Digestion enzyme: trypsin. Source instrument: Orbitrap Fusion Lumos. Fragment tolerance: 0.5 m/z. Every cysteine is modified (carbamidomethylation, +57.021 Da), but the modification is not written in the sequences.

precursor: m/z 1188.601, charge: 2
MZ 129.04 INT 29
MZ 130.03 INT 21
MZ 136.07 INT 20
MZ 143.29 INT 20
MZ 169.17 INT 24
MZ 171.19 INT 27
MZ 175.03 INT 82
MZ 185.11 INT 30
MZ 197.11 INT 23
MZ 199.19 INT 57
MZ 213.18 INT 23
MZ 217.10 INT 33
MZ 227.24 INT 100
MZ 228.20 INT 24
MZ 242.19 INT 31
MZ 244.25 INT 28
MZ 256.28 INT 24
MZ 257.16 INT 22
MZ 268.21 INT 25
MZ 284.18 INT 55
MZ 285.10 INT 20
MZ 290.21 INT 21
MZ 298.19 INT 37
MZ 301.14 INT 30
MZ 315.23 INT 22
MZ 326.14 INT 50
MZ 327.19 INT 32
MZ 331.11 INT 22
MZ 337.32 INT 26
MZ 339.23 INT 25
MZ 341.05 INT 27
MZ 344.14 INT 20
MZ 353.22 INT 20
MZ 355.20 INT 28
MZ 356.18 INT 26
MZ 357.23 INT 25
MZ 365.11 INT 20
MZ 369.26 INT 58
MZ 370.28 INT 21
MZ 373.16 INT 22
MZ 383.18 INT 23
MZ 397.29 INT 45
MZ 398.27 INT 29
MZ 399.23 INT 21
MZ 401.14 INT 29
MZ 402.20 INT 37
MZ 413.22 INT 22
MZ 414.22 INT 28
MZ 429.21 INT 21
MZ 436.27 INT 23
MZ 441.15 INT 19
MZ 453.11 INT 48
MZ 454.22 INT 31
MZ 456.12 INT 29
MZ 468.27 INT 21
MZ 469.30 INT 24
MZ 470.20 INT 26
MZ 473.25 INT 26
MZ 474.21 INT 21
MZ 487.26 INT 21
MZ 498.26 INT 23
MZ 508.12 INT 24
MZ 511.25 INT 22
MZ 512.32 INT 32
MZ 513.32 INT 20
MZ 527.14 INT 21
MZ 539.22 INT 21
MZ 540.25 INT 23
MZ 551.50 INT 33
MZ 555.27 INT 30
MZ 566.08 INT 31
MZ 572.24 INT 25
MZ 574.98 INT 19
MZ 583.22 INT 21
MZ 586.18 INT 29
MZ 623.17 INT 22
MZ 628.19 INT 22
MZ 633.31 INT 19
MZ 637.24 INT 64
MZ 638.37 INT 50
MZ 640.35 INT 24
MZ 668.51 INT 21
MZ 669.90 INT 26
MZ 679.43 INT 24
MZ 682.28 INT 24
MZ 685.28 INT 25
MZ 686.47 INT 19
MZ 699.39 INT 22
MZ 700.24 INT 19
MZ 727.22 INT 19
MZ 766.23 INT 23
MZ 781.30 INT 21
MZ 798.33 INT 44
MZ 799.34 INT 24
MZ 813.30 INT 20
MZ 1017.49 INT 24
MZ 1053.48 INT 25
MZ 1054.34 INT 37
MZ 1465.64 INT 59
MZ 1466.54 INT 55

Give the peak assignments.
imm Y = 136.07, y1 = 175.03, a2 = 199.19, b2 = 227.24, a3 = 298.19, b3 = 326.14, b4 = 397.29, y3 = 453.11, b5 = 468.27, b6 = 555.27, y4 = 566.08, y5 = 637.24, y6 = 766.23, b8-NH3 = 781.30, b8 = 798.33, b8 isotope = 799.34, y9 = 1053.48, y13 = 1465.64, y13 isotope = 1466.54

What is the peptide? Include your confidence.
LLVAASNELPEADSSLEALYDR
Confidence in the match: high
Also possible: none

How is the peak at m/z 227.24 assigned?
Peak at m/z 227.24, assigned b2: the first 2 residues (LL), charge 1+.

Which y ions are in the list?
y1, y3, y4, y5, y6, y9 and y13.

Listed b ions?
b2, b3, b4, b5, b6 and b8.

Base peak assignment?
m/z 227.24 = b2; the first 2 residues (LL), charge 1+.